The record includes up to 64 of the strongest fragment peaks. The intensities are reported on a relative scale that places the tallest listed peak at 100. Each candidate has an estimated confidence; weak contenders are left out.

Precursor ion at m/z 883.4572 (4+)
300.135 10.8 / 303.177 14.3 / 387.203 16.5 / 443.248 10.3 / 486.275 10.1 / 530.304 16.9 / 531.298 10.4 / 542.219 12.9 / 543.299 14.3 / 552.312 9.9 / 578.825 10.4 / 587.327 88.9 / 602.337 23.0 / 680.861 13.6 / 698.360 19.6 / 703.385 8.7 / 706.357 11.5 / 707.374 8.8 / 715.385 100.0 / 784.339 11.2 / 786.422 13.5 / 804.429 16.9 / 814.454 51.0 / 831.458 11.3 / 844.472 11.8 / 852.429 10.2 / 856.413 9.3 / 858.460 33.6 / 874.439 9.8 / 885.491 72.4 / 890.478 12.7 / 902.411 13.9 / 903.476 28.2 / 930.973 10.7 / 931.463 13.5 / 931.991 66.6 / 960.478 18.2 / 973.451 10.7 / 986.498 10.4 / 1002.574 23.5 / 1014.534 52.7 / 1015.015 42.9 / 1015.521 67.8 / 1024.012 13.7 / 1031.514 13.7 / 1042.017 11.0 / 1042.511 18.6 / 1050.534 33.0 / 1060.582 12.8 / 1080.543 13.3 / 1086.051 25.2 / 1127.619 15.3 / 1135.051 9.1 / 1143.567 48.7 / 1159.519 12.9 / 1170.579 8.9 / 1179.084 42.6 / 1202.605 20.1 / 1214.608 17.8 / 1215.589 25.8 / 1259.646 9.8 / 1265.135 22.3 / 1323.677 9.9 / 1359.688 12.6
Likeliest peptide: MK[Carbamidomethyl]SVVTTVVTAADAAGRFPSQNDLEAVQGNIQR (prob. 0.45); else [Carbamidomethyl]-MKSVVTTVVTAADAAGRFPSQNDLEAVQGNIQR (prob. 0.10); else M[Carbamidomethyl]KSVVTTVVTAADAAGRFPSQNDLEAVQGNIQR (prob. 0.10)
Same sequence; the site is what is uncertain.
Neutral mass: 3529.800 Da
Ion assignments (top candidate): 303.177 = y2, 530.304 = y4, 587.327 = y5, 715.385 = y6, 814.454 = y7, 885.491 = y8, 443.248 = y8++, 1014.534 = y9, 1127.619 = y10, 986.498 = y17++, 1015.015 = y18++, 1050.534 = y19++, 1086.051 = y20++, 1143.567 = y21++, 1179.084 = y22++, 1214.608 = y23++, 1265.135 = y24++, 602.337 = b5, 703.385 = b6, 804.429 = b7, 1002.574 = b9, 552.312 = b10++, 680.861 = b13++, 858.460 = b17++, 931.991 = b18++, 1202.605 = b23++, 698.360 = y6-NH3, 1042.017 = y19-NH3++, 1135.051 = y21-NH3++, 1170.579 = y22-NH3++, 300.135 = b2-NH3, 786.422 = b7-H2O, 578.825 = b11-H2O++, 707.374 = b14-H2O++, 1015.521 = b20-NH3++, 542.219 = internal PSQND, 1042.511 = y19-NH3++ isotope

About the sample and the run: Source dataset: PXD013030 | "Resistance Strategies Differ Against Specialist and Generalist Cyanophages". Experimental condition: organism: Synechococcus; treatment: cyanophage infection. Enzyme: trypsin. Mass spectrometer: Q Exactive. Fragmentation method: HCD.